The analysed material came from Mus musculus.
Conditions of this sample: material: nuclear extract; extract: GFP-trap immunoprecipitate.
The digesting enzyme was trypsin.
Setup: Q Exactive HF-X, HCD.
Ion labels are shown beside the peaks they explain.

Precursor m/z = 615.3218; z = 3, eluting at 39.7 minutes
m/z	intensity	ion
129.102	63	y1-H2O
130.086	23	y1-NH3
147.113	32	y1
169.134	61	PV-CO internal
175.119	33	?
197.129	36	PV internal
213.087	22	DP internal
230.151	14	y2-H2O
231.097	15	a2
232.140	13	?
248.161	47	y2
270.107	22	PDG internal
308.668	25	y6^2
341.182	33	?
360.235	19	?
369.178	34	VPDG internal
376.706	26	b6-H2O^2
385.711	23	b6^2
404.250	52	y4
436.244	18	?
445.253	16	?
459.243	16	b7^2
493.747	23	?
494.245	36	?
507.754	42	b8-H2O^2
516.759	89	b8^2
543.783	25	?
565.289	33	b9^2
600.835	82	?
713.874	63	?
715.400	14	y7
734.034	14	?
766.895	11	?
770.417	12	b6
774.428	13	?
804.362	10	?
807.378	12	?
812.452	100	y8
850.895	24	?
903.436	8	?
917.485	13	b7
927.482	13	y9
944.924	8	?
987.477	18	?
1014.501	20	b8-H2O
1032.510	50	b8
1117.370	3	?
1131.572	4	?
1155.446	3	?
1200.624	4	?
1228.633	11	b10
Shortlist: {"EEQRKVFDPVPDGVTK": "confident, 99%"}
Theoretical neutral mass: 1842.9476 Da
Intensity explained: 65%
Backbone bonds with an ion: 8 of 15
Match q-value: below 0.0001
Protein match: ATP-dependent RNA helicase A (Dhx9, O70133)
Location: 695-710
Organism: Mus musculus
Measured neutral mass: 1842.944 Da
Residues whose order the peaks leave open: E1-V6, P11-D12, G13-V14